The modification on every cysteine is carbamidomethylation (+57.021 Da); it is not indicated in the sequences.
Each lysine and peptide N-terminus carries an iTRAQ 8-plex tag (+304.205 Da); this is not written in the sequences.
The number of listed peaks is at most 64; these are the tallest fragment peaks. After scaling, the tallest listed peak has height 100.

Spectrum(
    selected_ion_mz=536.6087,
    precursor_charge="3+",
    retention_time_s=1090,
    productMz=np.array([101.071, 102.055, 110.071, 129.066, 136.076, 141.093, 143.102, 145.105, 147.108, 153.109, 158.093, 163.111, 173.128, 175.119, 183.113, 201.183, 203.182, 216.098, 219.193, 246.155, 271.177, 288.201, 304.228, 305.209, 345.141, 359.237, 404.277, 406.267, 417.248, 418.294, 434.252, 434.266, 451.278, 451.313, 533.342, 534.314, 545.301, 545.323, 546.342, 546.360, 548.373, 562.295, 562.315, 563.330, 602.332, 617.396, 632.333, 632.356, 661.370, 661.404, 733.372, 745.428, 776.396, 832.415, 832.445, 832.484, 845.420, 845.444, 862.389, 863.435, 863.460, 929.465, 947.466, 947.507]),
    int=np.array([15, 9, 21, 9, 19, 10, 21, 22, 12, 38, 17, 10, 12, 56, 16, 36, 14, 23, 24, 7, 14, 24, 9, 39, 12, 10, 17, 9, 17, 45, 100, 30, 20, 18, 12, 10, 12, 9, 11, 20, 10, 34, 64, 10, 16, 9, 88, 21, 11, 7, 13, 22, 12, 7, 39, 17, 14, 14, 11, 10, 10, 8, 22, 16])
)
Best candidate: EQVDSLSQELR 99%
Modifications: only the fixed ones
Molecular formula: C60[13C]7H114N19[15N]O25
Calculated monoisotopic mass: 1606.8469 Da
Mass error: -26.5 ppm
Explained intensity: 49%
Bond coverage: 10 of 10
Precursor neutral mass: 1606.804 Da
Interpreted peaks: imm Q at 101.071 | imm E at 102.055 | y1-NH3 at 158.093 | y1 at 175.119 | int(SQ) at 216.098 | y2-NH3 at 271.177 | y2 at 288.201 | intact tag at 305.209 | int(SQE) at 345.141 | a1 at 406.267 | y3 at 417.248 | b1 at 434.252 | a2 at 534.314 | y4 at 545.301 | b2 at 562.315 | y5 at 632.333 | b3 at 661.370 | y6 at 745.428 | b4 at 776.396 | y7 at 832.445 | b5-H2O at 845.420 | b5 at 863.435 | y8-H2O at 929.465 | y8 at 947.466

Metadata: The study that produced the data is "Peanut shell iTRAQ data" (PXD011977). The sample is from Arachis hypogaea. Conditions of this sample: run type: fraction series; material: shell; extract: high-pH reversed-phase peptide fraction; itraq channels: mixed treatment conditions. Enzyme used for proteolysis: trypsin. Note that the instrument was TripleTOF 5600.